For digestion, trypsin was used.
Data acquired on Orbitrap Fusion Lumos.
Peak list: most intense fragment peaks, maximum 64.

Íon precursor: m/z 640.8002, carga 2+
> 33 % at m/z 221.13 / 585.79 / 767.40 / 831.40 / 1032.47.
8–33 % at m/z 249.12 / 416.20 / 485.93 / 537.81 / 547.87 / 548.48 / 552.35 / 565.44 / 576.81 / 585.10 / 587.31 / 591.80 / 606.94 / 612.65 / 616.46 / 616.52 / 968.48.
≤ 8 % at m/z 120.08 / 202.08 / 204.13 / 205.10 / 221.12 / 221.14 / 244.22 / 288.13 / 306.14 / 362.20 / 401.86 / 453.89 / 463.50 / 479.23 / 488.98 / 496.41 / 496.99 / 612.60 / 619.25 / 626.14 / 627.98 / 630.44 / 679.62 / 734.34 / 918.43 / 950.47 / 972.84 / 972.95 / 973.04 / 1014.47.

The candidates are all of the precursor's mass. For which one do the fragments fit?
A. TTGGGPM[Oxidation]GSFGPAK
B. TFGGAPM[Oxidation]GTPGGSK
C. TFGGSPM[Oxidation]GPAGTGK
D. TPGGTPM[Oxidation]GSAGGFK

Answer C: TFGGSPM[Oxidation]GPAGTGK.

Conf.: 99%
Assigned peaks: 120.08 [F immonium], 202.08 [internal-GGS], 204.13 [y2], 205.10 [internal-FG], 221.13 [a2], 249.12 [b2], 288.13 [b3-H2O], 306.14 [b3], 362.20 [y4], 416.20 [y9++], 479.23 [y11-H2O++], 587.31 [y7], 734.34 [y8], 767.40 [y9-CH4SO], 831.40 [y9], 918.43 [y10], 968.48 [y12-CH4SO], 1014.47 [y12-H2O], 1032.47 [y12]